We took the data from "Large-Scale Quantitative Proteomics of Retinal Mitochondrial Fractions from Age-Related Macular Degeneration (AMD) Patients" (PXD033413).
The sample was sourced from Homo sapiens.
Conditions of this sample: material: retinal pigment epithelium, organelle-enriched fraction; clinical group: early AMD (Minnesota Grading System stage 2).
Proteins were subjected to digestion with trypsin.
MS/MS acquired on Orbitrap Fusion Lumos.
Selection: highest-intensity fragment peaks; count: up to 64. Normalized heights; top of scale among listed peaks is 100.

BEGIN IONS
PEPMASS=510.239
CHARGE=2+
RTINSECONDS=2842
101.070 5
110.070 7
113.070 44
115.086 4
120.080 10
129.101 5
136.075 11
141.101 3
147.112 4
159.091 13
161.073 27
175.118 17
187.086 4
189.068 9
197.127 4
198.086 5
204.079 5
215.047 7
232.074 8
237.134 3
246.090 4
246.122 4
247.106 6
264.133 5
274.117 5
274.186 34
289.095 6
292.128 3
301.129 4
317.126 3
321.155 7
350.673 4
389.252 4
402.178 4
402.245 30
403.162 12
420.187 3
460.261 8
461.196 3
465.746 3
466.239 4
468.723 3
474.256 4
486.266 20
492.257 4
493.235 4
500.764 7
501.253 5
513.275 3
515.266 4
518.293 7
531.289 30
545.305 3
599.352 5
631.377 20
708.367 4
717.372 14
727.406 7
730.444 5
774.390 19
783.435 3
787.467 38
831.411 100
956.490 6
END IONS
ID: GMGGWEGGIR 99%
Modifications: none | Monoisotopic mass: 1018.4654 Da | Intensity explained: 41% | Bonds covered: 6 of 9 | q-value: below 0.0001 | Precursor neutral mass: 1018.463 Da | Residues whose order the peaks leave open: G1-M2, G7-I9
Peaks accounted for: 159.091 immonium W, 161.073 a2, 175.118 y1, 189.068 b2, 246.090 b3, 301.129 int GGW, 350.673 y6-NH3++, 402.245 y4, 513.275 y5-H2O, 531.289 y5, 717.372 y6, 774.390 y7, 831.411 y8